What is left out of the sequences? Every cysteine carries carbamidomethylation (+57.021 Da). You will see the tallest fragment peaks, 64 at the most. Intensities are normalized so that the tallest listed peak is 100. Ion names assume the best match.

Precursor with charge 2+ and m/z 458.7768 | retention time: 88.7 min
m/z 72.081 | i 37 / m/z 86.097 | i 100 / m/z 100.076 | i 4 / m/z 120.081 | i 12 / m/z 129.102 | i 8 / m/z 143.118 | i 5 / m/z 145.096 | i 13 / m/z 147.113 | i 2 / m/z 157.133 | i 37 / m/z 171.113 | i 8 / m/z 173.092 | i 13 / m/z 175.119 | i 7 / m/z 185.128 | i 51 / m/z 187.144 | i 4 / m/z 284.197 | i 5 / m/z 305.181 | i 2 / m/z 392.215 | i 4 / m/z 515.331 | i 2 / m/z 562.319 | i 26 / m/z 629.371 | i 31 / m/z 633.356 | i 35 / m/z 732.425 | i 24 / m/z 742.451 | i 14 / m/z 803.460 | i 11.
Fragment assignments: y1 = 147.11 | y3 = 305.18 | y4 = 392.22 | y6 = 562.32 | y7 = 633.36 | y8 = 732.43 | y9 = 803.46 | b2 = 185.13 | b3 = 284.20 | y1-H2O = 129.10 | a2 = 157.13 | internal AV-CO = 143.12 | internal AV = 171.11 | immonium V = 72.08 | immonium L/I = 86.10
Call: LAVAGLSTGK
Certainty: secure
Monoisotopic mass: 915.5389 Da
Error: +0.1 ppm
Share of listed intensity explained: 78%
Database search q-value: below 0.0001
Measured neutral mass: 915.539 Da
Order not fixed by the main ion series: G5-L6, T8-G9

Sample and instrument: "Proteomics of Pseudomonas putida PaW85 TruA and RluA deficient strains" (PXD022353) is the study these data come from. Sample from Pseudomonas putida KT2440. The sample: strain: PaW85 (KT2440 isogenic); material: whole cells; genotype: wild type; medium: M9 glucose + casamino acids; time: mid-log phase. For digestion, trypsin was used. Instrument for these spectra: LTQ Orbitrap XL.